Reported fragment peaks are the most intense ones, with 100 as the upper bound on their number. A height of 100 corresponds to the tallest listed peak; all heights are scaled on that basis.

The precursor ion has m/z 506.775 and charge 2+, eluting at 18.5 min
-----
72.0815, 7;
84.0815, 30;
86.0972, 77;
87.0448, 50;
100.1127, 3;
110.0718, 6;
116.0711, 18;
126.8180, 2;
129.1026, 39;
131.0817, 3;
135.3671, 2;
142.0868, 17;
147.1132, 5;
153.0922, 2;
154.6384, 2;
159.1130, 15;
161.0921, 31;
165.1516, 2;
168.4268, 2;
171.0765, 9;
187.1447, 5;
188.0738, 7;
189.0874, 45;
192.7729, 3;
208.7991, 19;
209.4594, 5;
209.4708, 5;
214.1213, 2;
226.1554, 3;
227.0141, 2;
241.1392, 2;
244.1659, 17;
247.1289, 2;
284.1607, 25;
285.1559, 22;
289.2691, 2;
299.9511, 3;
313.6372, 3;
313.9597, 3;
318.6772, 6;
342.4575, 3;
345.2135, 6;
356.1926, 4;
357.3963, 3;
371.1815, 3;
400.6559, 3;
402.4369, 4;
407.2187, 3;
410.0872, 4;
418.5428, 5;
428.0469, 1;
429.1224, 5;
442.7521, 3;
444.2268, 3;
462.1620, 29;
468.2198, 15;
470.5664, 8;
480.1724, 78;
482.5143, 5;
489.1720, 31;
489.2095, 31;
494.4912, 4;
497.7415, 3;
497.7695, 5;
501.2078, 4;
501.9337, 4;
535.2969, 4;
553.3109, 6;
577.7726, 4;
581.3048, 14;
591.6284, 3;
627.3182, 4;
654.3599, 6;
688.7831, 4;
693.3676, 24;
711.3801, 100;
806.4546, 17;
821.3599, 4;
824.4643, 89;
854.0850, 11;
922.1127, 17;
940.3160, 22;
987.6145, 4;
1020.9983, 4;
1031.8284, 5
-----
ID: STLGTAHTPK - 99%
Modifications: none
Formula: C43H73N13O15
Monoisotopic mass: 1011.5349 Da
Share of listed intensity explained: 50%
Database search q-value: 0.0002
Protein: Mucin-5B (MUC5B, Q9HC84)
Taxon: Homo sapiens
Peak identities:
m/z 147.1132: y1
m/z 244.1659: y2
m/z 345.2135: y3
m/z 553.3109: y5
m/z 654.3599: y6
m/z 711.3801: y7
m/z 356.1926: y7²⁺
m/z 824.4643: y8
m/z 189.0874: b2
m/z 129.1026: y1-H2O
m/z 226.1554: y2-H2O
m/z 535.2969: y5-H2O
m/z 318.6772: y6-H2O²⁺
m/z 693.3676: y7-H2O
m/z 806.4546: y8-H2O
m/z 171.0765: b2-H2O
m/z 284.1607: b3-H2O
m/z 161.0921: a2
m/z 497.7695: precursor-H2O²⁺
m/z 84.0815: imm K-NH3
m/z 86.0972: imm L/I
m/z 110.0718: imm H

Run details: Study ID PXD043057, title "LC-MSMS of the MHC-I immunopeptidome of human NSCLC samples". Taxon: Homo sapiens. Sample details: material: lung tumor tissue; clinical group: non-small cell lung carcinoma; extract: MHC class I immunoprecipitation (W6/32), eluted peptides. There was no protease digestion in this experiment. Note that the instrument was orbitrap.